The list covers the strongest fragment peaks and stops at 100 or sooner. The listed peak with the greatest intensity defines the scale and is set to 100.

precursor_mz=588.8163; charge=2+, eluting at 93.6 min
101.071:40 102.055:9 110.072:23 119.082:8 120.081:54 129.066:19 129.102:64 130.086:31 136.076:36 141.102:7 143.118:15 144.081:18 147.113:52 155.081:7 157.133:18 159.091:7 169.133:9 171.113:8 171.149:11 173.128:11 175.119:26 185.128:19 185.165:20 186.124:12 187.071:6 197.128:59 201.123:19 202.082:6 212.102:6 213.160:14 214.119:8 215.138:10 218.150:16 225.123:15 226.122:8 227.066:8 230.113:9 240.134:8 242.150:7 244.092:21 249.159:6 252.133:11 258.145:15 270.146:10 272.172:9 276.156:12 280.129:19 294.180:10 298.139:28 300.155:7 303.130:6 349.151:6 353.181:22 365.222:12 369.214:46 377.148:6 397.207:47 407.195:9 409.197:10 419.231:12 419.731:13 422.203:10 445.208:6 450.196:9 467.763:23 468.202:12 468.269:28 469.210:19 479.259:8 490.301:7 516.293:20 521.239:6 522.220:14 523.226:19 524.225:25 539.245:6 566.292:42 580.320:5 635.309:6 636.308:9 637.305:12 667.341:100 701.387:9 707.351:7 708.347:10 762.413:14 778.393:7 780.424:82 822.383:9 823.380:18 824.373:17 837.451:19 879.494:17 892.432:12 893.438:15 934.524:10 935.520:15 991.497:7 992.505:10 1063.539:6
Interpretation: (pyro)-QSVVLTSNFAK 99%
Mass error: -0.5 ppm | Bonds covered: 8 of 10 | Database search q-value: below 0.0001 | Protein's organism: Mus musculus | Observed mass: 1175.618 Da | Order taken from the database: Q1-V3
Annotation:
imm Q: 101.071
imm F: 120.081
y(1)-H2O+: 129.102
y(1)-NH3+: 130.086
y(1)+: 147.113
y(2)-NH3+: 201.123
y(2)+: 218.150
a(3)+: 270.146
b(3)-H2O+: 280.129
b(3)+: 298.139
int TSN: 303.130
int SNF: 349.151
y(3)+: 365.222
a(4)+: 369.214
b(4)+: 397.207
int TSNF: 450.196
y(4)+: 479.259
y(5)+: 566.292
y(6)+: 667.341
y(7)-H2O+: 762.413
y(7)+: 780.424
y(8)+: 879.494

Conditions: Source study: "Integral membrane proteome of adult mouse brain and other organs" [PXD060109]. Sample origin: Mus musculus. Sample conditions: genotype: wild type; material: forebrain; extract: integral membrane fraction (carbonate-extracted); time: adult. Digestion was done with trypsin.